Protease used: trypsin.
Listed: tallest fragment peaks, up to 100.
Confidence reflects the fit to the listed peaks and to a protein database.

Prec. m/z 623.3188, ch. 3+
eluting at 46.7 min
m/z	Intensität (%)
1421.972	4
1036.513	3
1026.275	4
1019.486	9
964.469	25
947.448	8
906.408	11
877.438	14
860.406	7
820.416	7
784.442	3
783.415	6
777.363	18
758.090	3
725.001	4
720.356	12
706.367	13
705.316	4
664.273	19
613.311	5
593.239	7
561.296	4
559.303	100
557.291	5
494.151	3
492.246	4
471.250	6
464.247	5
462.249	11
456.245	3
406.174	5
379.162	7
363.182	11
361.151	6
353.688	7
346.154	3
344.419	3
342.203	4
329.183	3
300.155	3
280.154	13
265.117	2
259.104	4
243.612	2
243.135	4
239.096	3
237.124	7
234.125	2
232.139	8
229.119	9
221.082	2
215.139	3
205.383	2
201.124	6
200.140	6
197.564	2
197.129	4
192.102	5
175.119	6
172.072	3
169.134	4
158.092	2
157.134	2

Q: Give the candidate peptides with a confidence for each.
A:
#1 YTNLLDLASGNFPVMGR, probability 0.99

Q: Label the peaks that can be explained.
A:
* 158.092 = y1-NH3
* 169.134 = int. PV-CO
* 172.072 = int. GN
* 175.119 = y1
* 197.129 = int. PV
* 201.124 = int. LD-CO
* 229.119 = int. LD
* 232.139 = y2
* 237.124 = a2
* 259.104 = int. SGN
* 265.117 = b2
* 280.154 = y5++
* 300.155 = int. DLA
* 329.183 = int. TNL
* 342.203 = int. LLD
* 346.154 = y3-NH3
* 353.688 = y6++
* 361.151 = b3-H2O
* 363.182 = y3
* 379.162 = b3
* 406.174 = int. SGNF
* 456.245 = int. NLLD
* 462.249 = y4
* 464.247 = a4
* 492.246 = b4
* 559.303 = y5
* 706.367 = y6
* 720.356 = b6
* 820.416 = y7
* 860.406 = y8-NH3
* 877.438 = y8
* 947.448 = y9-NH3
* 964.469 = y9

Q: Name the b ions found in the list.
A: b2, b3, b4 and b6.

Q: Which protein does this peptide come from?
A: Probable alpha,alpha-trehalose-phosphate synthase [UDP-forming] 7 (TPS7, Q9LMI0), residues 6 to 22.